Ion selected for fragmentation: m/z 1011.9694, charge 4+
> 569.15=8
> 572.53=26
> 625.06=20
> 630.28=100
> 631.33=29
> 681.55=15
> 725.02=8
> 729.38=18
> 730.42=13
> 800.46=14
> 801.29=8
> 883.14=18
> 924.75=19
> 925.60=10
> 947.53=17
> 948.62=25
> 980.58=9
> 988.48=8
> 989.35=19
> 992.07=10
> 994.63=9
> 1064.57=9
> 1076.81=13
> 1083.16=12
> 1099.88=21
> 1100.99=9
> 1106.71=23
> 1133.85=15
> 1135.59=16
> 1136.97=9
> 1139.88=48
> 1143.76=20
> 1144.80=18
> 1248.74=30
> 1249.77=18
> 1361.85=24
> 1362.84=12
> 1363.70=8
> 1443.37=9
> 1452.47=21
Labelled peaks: {"630.28": "y6", "729.38": "y7", "800.46": "y8", "947.53": "y9", "1143.76": "y11", "572.53": "y11 2+", "924.75": "y18 2+", "988.48": "y20 2+", "1064.57": "b7", "1135.59": "b8", "1248.74": "b9", "1361.85": "b10", "1099.88": "b20 2+", "631.33": "y6 M+1", "801.29": "y8 M+1", "1249.77": "b9 M+1", "1362.84": "b10 M+1"}
Proposed sequence: (tmt)-ETSMQEEAILSGSDGMSSGAGQSDMDAPVFAVPGFGPR
Estimated confidence: good, 90%
Modifications: a TMT 6/10/11-plex tag on the N-terminus | Molecular formula: C167[13C]4H267N44[15N]O62S3 | Precursor mass error: +2.3 ppm | Cleavages seen: 11 of 37 | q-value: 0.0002 | Observed mass: 4043.848 Da

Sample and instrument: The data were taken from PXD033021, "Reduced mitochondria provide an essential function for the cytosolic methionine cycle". Origin (species): Paratrimastix pyriformis. Conditions of this sample: material: cells; tmt channels: differential centrifugation subcellular fractions (LOPIT). Enzyme used for proteolysis: trypsin. The measurements used Orbitrap Fusion as the mass spectrometer and CID for fragmentation. MS2 resolution: low (0.5 m/z tolerance).